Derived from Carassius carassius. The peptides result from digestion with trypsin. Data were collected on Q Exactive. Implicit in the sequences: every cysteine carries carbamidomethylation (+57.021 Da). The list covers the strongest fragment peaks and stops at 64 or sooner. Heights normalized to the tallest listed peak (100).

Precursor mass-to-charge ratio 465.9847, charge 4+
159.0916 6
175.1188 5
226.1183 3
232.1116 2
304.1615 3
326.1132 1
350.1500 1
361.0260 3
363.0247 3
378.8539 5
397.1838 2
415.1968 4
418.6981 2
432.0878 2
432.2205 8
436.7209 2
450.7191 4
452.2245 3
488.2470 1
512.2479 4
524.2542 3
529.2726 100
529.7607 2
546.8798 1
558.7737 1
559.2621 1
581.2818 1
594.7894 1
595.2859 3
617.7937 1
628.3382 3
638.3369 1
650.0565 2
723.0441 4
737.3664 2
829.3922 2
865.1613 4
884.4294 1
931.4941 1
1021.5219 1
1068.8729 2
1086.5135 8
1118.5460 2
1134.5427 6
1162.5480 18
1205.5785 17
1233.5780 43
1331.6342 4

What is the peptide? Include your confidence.
DRKHEYWFAVPQER (high, 99%)

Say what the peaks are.
159.0916 imm(W)
175.1188 y1
226.1183 internal-PQ
304.1615 y2
350.1500 internal-YW
415.1968 b6²⁺
432.2205 y3
512.2479 y4-NH3
529.2726 y4
628.3382 y5
829.3922 b6
1134.5427 a8
1162.5480 b8
1205.5785 a9
1233.5780 b9

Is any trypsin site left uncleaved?
Missed after R2 and K3; count 2.